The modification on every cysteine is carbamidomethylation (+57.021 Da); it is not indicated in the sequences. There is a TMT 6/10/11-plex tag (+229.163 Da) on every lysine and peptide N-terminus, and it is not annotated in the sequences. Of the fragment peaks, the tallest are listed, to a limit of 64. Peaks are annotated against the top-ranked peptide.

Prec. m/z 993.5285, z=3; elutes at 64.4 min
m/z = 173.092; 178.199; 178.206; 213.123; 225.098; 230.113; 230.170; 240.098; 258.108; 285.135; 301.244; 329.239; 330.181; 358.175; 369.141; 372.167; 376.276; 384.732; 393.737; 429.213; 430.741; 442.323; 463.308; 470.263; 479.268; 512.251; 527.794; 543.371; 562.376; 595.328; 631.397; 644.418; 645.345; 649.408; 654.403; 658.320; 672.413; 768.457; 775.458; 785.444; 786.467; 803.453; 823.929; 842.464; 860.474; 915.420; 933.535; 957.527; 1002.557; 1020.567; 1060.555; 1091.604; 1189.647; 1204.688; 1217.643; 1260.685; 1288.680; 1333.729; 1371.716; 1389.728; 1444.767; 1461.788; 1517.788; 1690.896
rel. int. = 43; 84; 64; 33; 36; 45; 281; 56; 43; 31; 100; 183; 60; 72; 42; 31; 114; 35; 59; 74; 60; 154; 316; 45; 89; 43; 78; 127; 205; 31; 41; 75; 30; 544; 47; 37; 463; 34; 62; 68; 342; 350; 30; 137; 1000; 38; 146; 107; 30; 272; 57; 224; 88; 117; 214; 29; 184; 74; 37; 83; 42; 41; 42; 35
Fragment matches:
mz,ion
376.276,y1 +K
463.308,y2 +S
562.376,y3 +V
649.408,y4 +S
786.467,y5 +H
393.737,y5^2
933.535,y6 +F
1020.567,y7 +S
1091.604,y8 +A
1204.688,y9 +L
1333.729,y10 +E
1461.788,y11 +Q
1690.896,y13 +TQ
329.239,b1 +V
442.323,b2 +L
543.371,b3 +T
672.413,b4 +E
803.453,b5 +M
860.474,b6 +G
957.527,b7 +P
1217.643,b9 +PY
1288.680,b10 +A
1389.728,b11 +T
1517.788,b12 +Q
631.397,y4-18
768.457,y5-18
384.732,y5-18^2
1002.557,y7-18
1444.767,y11-17
654.403,b4-18
785.444,b5-18
842.464,b6-18
1371.716,b11-18
301.244,a1
644.418,a4
775.458,a5
1189.647,a9
1260.685,a10
173.092,internal AT
225.098,internal HS
230.113,internal TQ
240.098,internal QE-18
258.108,internal QE
285.135,internal FH
358.175,internal PPY
372.167,internal SFH
429.213,internal PPYA
658.320,internal PPYATQ
230.170,intact tag
Top hit: VLTEMGPPYATQQELASFHSVSK, probability 99%
Mods: only the fixed ones
Chemical formula: C128[13C]8H214N30[15N]2O40S
Monoisotopic mass: 2977.5625 Da
Share of listed intensity explained: 90%
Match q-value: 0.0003
Precursor neutral mass: 2977.564 Da
Residues whose order the peaks leave open: P8-Y9

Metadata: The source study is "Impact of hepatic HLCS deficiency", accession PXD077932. The sample was prepared from Mus musculus. Conditions of this sample: run type: fraction series; material: liver; genotype: Hlcs floxed; time: 24 h fasted; tmt mix: eGFP-injected control and iCre-injected Hlcs liver knockout; fraction: 8. Enzymatic digestion was performed using trypsin. MS/MS on Orbitrap Fusion Lumos, fragmentation by HCD.